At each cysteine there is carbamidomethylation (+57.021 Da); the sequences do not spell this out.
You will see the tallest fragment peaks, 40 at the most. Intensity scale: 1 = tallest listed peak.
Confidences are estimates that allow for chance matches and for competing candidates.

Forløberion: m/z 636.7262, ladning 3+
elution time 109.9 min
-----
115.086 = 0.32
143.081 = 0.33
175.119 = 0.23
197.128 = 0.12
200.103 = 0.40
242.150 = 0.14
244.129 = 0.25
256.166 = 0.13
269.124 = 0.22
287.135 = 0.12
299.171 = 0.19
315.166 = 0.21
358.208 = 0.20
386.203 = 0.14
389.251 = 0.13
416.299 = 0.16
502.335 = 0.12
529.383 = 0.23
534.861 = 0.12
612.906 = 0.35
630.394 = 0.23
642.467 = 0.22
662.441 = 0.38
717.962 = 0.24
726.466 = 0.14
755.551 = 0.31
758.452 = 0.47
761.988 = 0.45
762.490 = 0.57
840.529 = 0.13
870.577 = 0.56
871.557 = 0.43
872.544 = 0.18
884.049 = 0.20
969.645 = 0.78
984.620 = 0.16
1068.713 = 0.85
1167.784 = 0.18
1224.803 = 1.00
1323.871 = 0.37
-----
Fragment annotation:
175.119	y1 +R
416.299	y3 +LK
529.383	y4 +L
642.467	y5 +L
755.551	y6 +L
870.577	y7 +D
969.645	y8 +V
1068.713	y9 +V
534.861	y9²⁺
1167.784	y10 +V
1224.803	y11 +G
612.906	y11²⁺
1323.871	y12 +V
662.441	y12²⁺
726.466	y13²⁺ +Q
761.988	y14²⁺ +A
143.081	b2 +AA
287.135	b4 +SG
386.203	b5 +V
717.962	y13-NH3²⁺
269.124	b4-H2O
115.086	a2
358.208	a5
200.103	AQ internal
244.129	SGV internal
256.166	VGV internal
299.171	VAQ internal
315.166	ASGV internal
762.490	y14²⁺ M+1
Proposed sequence: AASGVAQVGVVVDLLLLKR, firm, 99%
PTMs: none
Calculated monoisotopic mass: 1907.1568 Da
Precursor error: -0.0 ppm
Matched intensity: 81%
Cleavages seen: 15 of 18
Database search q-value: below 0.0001
Observed mass: 1907.157 Da
Likely interfering peptide: AGLAAGNAGLQLLQQLTIR [z=3] - b3 242.150, y3 389.251, y4 502.335, y5 630.394, y6 758.452, y8 984.620

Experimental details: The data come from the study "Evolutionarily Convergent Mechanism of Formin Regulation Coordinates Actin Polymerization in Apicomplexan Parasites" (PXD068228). The sample originates from Toxoplasma gondii ME49. Experimental condition: strain: ME49; extract: in-gel tryptic digest. The peptides result from digestion with trypsin. The spectra were recorded on Orbitrap Eclipse.